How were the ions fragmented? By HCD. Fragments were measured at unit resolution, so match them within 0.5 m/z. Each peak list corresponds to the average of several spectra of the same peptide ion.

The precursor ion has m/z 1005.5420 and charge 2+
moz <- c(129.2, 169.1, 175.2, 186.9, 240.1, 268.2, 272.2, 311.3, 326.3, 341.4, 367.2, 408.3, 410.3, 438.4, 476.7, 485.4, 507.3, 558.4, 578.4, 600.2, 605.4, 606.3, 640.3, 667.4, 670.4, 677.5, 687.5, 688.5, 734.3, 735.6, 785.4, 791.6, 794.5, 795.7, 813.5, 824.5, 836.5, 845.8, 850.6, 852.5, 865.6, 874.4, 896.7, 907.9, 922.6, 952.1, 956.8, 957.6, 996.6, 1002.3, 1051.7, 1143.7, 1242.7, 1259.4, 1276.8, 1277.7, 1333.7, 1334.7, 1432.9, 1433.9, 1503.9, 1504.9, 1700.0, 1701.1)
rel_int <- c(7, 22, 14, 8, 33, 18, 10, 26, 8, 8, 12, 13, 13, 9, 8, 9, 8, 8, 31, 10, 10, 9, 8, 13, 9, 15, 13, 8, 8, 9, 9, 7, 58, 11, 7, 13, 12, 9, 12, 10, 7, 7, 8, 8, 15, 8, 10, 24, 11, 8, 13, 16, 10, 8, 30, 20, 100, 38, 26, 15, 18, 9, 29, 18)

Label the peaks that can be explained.
175.2 [y1], 272.2 [y2], 794.5 [y7], 865.6 [y8], 922.6 [y9], 1051.7 [y10], 1276.8 [y13], 1333.7 [y14], 667.4 [y14²⁺], 1432.9 [y15], 1503.9 [y16], 1700.0 [y18], 850.6 [y18²⁺], 169.1 [b2], 240.1 [b3], 311.3 [b4], 408.3 [b5], 507.3 [b6], 578.4 [b7], 677.5 [b8], 734.3 [b9], 813.5 [b10-H2O], 996.6 [prec-H2O²⁺], 795.7 [y7 isotope], 1277.7 [y13 isotope], 1334.7 [y14 isotope], 1433.9 [y15 isotope], 1504.9 [y16 isotope], 1701.1 [y18 isotope]

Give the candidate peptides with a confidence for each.
PAAAPVAVGPGAEGAPPSQLPR (99%)

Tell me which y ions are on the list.
y1, y2, y7, y8, y9, y10, y13, y14, y15, y16 and y18.

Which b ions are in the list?
b2, b3, b4, b5, b6, b7, b8 and b9.

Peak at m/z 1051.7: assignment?
The m/z 1051.7 peak is y10, meaning the last 10 residues (EGAPPSQLPR), charge 1+.